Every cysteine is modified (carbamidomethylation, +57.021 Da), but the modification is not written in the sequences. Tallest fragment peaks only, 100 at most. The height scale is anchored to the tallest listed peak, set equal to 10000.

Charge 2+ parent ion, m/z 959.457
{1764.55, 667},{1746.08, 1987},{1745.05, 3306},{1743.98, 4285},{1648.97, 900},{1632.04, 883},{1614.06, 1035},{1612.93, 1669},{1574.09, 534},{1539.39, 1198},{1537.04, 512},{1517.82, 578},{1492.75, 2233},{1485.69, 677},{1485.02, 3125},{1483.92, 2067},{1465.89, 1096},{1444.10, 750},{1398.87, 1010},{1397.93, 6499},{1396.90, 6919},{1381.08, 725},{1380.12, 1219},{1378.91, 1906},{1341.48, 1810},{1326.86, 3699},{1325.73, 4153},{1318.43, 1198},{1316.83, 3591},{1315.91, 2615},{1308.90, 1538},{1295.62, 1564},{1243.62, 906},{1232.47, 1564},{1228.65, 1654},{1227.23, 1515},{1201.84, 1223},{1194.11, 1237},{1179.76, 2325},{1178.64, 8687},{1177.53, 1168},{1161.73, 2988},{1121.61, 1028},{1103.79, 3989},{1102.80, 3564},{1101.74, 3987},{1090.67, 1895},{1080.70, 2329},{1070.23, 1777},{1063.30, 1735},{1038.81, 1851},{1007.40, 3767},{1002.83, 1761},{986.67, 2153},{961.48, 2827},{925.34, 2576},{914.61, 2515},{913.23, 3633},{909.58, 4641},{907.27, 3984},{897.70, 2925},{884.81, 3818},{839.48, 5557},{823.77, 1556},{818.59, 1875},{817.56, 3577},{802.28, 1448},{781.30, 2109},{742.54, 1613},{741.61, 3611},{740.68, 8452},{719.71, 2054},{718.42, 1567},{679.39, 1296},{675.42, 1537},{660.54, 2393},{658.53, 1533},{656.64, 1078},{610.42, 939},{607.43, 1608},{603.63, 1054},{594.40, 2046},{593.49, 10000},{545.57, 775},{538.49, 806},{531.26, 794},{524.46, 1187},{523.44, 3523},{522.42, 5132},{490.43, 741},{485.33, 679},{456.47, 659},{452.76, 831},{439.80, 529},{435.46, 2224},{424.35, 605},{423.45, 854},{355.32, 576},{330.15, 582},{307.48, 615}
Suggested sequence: [Acetyl]-FGVEQDVDM[Oxidation]VFASFIR (prob. 0.85) or other (prob. 0.15)
Modifications: acetylation on the N-terminus and oxidation on M9 | Chemical formula: C87H128N20O27S | Monoisotopic mass: 1916.8979 Da | Share of listed intensity explained: 46% | Backbone bonds with an ion: 10 of 15 | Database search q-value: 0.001 | Source protein: Pyruvate kinase PKM (PKM, P14618) | Neutral mass: 1916.899 Da | Order not shown by the fragments: F1-Q5, F14-I15
Peak annotations: 435.46 (y3); 522.42 (y4); 593.49 (y5); 594.40 (y5 13C); 658.53 (y11++); 718.42 (b6); 740.68 (y6); 741.61 (y6 13C); 817.56 (b7); 818.59 (b7 13C); 839.48 (y7); 914.61 (b8-H2O); 986.67 (y8); 1101.74 (y9); 1178.64 (b10); 1179.76 (b10 13C); 1315.91 (y11); 1325.73 (b11); 1326.86 (b11 13C); 1396.90 (b12); 1397.93 (b12 13C); 1465.89 (b13-H2O); 1483.92 (b13); 1612.93 (b14-H2O); 1614.06 (b14-H2O 13C); 1743.98 (b15); 1745.05 (b15 13C)

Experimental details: The origin of the sample is Homo sapiens. Peptides were generated by digestion with trypsin. Run on LTQ Orbitrap Velos. Low-resolution MS/MS; allow 0.5 m/z on fragment masses.